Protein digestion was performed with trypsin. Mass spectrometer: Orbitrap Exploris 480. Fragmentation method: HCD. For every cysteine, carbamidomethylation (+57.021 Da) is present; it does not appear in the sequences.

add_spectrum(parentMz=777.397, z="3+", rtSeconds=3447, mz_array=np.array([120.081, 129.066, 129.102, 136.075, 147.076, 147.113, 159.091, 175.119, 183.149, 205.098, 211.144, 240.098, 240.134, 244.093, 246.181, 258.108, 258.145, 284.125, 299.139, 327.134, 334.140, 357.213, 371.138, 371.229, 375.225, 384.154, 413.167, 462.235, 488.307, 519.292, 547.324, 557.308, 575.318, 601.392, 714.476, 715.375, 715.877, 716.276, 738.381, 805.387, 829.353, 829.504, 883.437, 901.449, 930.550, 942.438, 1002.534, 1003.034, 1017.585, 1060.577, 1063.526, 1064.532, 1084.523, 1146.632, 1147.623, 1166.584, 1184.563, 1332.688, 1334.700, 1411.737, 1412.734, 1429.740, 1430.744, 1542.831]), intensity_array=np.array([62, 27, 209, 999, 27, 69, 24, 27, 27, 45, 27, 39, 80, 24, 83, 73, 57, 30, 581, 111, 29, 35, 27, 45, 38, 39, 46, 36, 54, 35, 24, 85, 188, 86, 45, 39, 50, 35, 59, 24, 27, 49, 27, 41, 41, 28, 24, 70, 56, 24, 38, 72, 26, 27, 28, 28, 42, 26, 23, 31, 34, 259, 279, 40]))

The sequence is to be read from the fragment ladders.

The precursor ion at m/z 777.397 carries charge 3+, so its neutral mass is 2329.169 Da.

y series read C-terminus first; origin at water plus a proton (19.018):
y1 147.113: +128.095 = K
y2 246.181: +99.068 = V
y3 375.225: +129.044 = E
y4 488.307: +113.082 = L/I
y5 601.392: +113.085 = L/I
y6 714.476: +113.084 = L/I
y7 829.504: +115.028 = D
y8 930.550: +101.046 = T
y9 1017.585: +87.035 = S
y10 1146.632: +129.047 = E
y12 1332.688: +186.056 = a gap (could be A + D, or E + G, in either order)
y13 1429.740: +97.052 = P
y14 1542.831: +113.091 = L/I
Between the last y ion and the whole peptide (MH+): 787.35 = residues not identified by this step

From the N-terminus, the b series, with one proton (1.007) as its origin:
b2 327.134: +326.127 = a mass that would fit Y + Y
b3 384.154: +57.020 = G
b? 901.449: +517.295 = residues not identified by this step
b? 1184.563: +283.114 = a gap (could be P + W, in either order)

b 384.154 plus y 1542.831 differs from the neutral mass plus two protons by 404.20 = residues not identified by this step

Partial sequence: {326.127}G{404.20}LP{186.056}ESTDLLLEVK. Leu and Ile weigh the same, so both are written L.

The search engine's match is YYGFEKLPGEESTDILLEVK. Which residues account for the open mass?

YY weighs 326.127, for the gap of 326.127.
FEK weighs 404.206, for the gap of 404.20.
GE weighs 186.064, for the gap of 186.056.
Calculated mass 2329.173 Da; observed 2329.169 Da.

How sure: 99%
Fragment ions:
- 120.081: immonium F
- 129.102: y1-H2O
- 136.075: immonium Y
- 147.113: y1
- 183.149: internal LP-CO
- 205.098: internal GF
- 211.144: internal LP
- 240.134: internal EK-H2O
- 246.181: y2
- 258.145: internal EK
- 284.125: internal PGE
- 299.139: a2
- 327.134: b2
- 334.140: internal GFE
- 357.213: y3-H2O
- 371.229: internal EKL
- 375.225: y3
- 384.154: b3
- 413.167: internal PGEE
- 462.235: internal GFEK
- 488.307: y4
- 601.392: y5
- 714.476: y6
- 715.375: y13(2+)
- 715.877: y13(2+) 13C
- 829.504: y7
- 883.437: b7-H2O
- 901.449: b7
- 930.550: y8
- 1002.534: y18(2+)
- 1017.585: y9
- 1146.632: y10
- 1184.563: b10
- 1332.688: y12
- 1411.737: y13-H2O
- 1412.734: y13-H2O 13C
- 1429.740: y13
- 1430.744: y13 13C
- 1542.831: y14